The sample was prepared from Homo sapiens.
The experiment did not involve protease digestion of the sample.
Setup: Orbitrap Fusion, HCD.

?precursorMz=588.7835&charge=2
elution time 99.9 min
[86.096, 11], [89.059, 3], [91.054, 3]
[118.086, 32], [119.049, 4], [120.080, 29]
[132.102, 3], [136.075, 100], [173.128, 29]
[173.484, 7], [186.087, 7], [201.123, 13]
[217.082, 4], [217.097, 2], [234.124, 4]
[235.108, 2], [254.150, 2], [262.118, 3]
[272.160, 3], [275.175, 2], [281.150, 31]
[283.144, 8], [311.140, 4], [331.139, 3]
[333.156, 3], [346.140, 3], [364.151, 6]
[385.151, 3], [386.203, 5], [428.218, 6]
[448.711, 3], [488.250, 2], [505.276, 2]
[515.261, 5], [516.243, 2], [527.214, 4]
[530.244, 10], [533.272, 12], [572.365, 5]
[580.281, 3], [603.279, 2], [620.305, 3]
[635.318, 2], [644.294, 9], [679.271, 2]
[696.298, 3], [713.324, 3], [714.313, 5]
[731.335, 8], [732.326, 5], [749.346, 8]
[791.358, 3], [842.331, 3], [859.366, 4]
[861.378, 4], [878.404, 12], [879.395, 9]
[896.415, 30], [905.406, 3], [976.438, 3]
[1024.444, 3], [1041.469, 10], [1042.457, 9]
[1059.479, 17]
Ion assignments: 118.09 = y1 +V, 281.15 = y2 +Y, 428.22 = y3 +F, 644.29 = y5 +SE, 791.36 = y6 +F, 905.41 = y7 +N, 976.44 = y8 +A, 201.12 = b2 +SI, 272.16 = b3 +A, 386.20 = b4 +N, 533.27 = b5 +F, 620.31 = b6 +S, 749.35 = b7 +E, 896.42 = b8 +F, 1059.48 = b9 +Y, 254.15 = b3-H2O, 515.26 = b5-H2O, 516.24 = b5-NH3, 603.28 = b6-NH3, 731.34 = b7-H2O, 732.33 = b7-NH3, 878.40 = b8-H2O, 879.40 = b8-NH3, 1041.47 = b9-H2O, 1042.46 = b9-NH3, 173.13 = a2, 505.28 = a5, 186.09 = int(AN), 217.08 = int(SE), 217.10 = int(FS-H2O), 234.12 = int(NF-CO), 235.11 = int(FS), 262.12 = int(NF), 283.14 = int(FY-CO), 311.14 = int(FY), 333.16 = int(ANF), 346.14 = int(FSE-H2O), 364.15 = int(FSE), 527.21 = int(SEFY), 86.10 = imm(L/I), 120.08 = imm(F), 136.08 = imm(Y)
Possible identities:
1) SIANFSEFYV	0.99
Mods: none; Molecular formula: C56H77N11O17; Theoretical neutral mass: 1175.5499 Da; Precursor mass error: +2.2 ppm; Share of listed intensity explained: 85%; Bond coverage: 8 of 9; Neutral mass: 1175.552 Da; Order not shown by the fragments: S1-I2